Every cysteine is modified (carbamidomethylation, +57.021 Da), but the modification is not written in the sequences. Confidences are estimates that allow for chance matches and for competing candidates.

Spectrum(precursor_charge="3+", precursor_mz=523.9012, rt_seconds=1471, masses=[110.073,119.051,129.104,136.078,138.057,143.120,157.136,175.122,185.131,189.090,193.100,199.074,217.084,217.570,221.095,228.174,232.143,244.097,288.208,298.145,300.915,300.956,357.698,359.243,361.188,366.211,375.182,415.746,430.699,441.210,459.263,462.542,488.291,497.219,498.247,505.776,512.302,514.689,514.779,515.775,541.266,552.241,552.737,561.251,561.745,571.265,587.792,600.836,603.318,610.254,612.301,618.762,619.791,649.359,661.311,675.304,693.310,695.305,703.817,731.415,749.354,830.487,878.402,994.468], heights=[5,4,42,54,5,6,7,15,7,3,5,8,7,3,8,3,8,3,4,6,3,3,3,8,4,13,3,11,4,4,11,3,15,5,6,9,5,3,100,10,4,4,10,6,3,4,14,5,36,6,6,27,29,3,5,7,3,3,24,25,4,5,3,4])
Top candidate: YGIDQDEHNHEGR
Confidence in the match: very strong
Also possible: none found
Theoretical neutral mass: 1568.6604 Da; Share of listed intensity explained: 33%; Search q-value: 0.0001; Observed mass: 1568.682 Da; Residues the ladder does not order: none
Ion assignments: {"Imm-H": 110.073, "Imm-Y": 136.078, "y1": 175.122, "a2": 193.100, "b2": 221.095, "y2": 232.143, "y3": 361.188, "y6^2+": 375.182, "y7-H2O^2+": 430.699, "y8^2+": 497.219, "y4": 498.247, "y9-H2O^2+": 552.241, "y9-NH3^2+": 552.737, "y9^2+": 561.251, "y10-NH3^2+": 610.254, "y5": 612.301, "y10^2+": 618.762, "y11^2+": 675.304, "y12-NH3^2+": 695.305, "y12^2+": 703.817, "y6": 749.354, "y7": 878.402}

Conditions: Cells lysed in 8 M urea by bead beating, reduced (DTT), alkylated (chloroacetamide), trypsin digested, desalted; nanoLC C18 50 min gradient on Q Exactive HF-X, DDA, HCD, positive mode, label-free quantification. Conditions of this sample: material: bacterial cells; medium: meat simulation medium; time: exponential growth phase. Proteolytic enzyme: trypsin. Measured on Q Exactive HF-X (HCD).